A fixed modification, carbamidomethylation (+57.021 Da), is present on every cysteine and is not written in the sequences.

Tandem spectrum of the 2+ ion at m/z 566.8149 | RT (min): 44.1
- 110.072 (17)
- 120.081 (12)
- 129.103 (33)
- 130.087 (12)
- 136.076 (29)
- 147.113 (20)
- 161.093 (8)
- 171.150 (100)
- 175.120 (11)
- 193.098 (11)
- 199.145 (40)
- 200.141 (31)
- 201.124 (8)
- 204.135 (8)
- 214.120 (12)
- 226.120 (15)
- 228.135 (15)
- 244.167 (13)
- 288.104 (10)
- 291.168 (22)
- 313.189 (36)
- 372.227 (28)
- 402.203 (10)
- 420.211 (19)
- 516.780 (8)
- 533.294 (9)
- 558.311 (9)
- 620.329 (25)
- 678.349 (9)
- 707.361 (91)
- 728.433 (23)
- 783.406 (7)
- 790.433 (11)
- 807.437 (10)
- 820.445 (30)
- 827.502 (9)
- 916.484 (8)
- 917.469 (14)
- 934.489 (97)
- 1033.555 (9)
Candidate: VVNISSLEGSK
Confidence: confident
Elemental formula: C48H85N13O18 | Theoretical neutral mass: 1131.6136 Da | Matched intensity: 72% | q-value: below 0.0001 | Taxon: Zalophus californianus | Order taken from the database: G9-S10
Fragment assignments: 171.150: a2, 934.489: y9, 707.361: y7, 199.145: b2, 313.189: b3, 129.103: y1-H2O, 200.141: internal NI-CO, 820.445: y8, 620.329: y6, 291.168: y3, 147.113: y1, 420.211: y4, 228.135: internal NI, 917.469: y9-NH3, 130.087: y1-NH3, 214.120: internal VN, 402.203: y4-H2O, 533.294: y5, 1033.555: y10, 916.484: y9-H2O, 201.124: internal IS

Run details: The biological source of the sample is Zalophus californianus. Sample conditions: material: cerebrospinal fluid; setting: stranded animals in rehabilitation, collected post-mortem. Protease for the digest: trypsin. Measured on Orbitrap Fusion Lumos.